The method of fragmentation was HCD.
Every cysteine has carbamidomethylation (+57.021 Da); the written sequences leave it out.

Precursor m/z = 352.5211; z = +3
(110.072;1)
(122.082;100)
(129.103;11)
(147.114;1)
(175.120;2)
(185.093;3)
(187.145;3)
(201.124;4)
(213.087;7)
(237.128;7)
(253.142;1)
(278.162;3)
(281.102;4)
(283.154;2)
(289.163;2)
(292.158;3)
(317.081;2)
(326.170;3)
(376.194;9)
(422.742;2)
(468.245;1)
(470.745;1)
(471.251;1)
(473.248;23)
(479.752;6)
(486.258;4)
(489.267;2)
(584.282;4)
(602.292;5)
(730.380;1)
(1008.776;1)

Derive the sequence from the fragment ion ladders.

The precursor has m/z 352.5211 and charge 3+, which gives a neutral mass of 1054.541 Da.

Start at 19.018 (water plus a proton) and follow the y series from the C-terminus:
y1 175.120: +156.102 = R
y2 289.163: +114.043 = N
y3 376.194: +87.031 = S
y4 473.248: +97.054 = P
y5 602.292: +129.044 = E
y6 730.380: +128.088 = K
Subtracting the last y ion from MH+: 325.17 = a gap, not read here

The b ladder begins at 1.007 (a proton) and is read from the N-terminus:
b2 213.087: +212.080 = maybe D + P; order not shown
b3 326.170: +113.083 = L/I

So far the sequence reads [gap 212.080]LKEPSNR, with masses in place of the unread parts. I and L are not distinguished.

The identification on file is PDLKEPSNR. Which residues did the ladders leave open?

PD accounts for the 212.080 gap (calc. 212.080).
Whole peptide: calculated 1054.541 Da, measured 1054.541.

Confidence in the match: near certain, 99%
Peak annotations:
- y4, 473.248
- y3, 376.194
- y4++, 237.128
- b2, 213.087
- y8++, 479.752
- y5, 602.292
- y5-H2O, 584.282
- internal-DLKE, 486.258
- a2, 185.093
- b5++, 292.158
- b3, 326.170
- y2, 289.163
- y1, 175.120
- b5-H2O++, 283.154
- y8-H2O++ 13C, 471.251
- y8-H2O++, 470.745
- y6, 730.380